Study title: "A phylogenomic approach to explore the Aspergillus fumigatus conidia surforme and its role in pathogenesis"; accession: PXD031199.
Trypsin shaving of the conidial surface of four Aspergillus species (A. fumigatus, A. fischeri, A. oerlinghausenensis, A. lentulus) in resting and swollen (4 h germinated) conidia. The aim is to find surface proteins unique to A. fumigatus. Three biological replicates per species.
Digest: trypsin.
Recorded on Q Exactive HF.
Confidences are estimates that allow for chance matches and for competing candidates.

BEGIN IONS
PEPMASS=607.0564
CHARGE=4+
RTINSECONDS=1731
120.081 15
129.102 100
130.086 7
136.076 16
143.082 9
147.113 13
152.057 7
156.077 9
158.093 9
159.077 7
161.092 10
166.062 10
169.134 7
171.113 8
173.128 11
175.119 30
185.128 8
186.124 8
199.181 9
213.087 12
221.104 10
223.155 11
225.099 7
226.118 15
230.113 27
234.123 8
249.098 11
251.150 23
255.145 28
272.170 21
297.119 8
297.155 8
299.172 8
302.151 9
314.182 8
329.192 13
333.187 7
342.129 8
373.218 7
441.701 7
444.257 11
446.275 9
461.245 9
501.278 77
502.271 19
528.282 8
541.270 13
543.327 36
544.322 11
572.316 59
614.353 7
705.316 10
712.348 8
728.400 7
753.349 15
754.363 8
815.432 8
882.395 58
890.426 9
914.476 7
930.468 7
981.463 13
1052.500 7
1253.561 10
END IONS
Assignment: ANKTSPVDETSPRQDAGVAGATPR
Est. probability: 90%
Calculated mass: 2424.1993 Da
Precursor mass error: -1.2 ppm
Matched intensity: 33%
Cleavages seen: 10 of 23
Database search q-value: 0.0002
Stretches of unproven order: A1-K3, T4-S5, P6-Q14, D15-A16, G17-V18
Explained peaks: a2 158.093; y1 175.119; internal-GAT 230.113; y2-NH3 255.145; y2 272.170; b3-NH3 297.155; internal-AGVA 299.172; b3 314.182; y3 373.218; y4 444.257; y5 501.278; b5 502.271; y6 572.316; y8 728.400; y10 914.476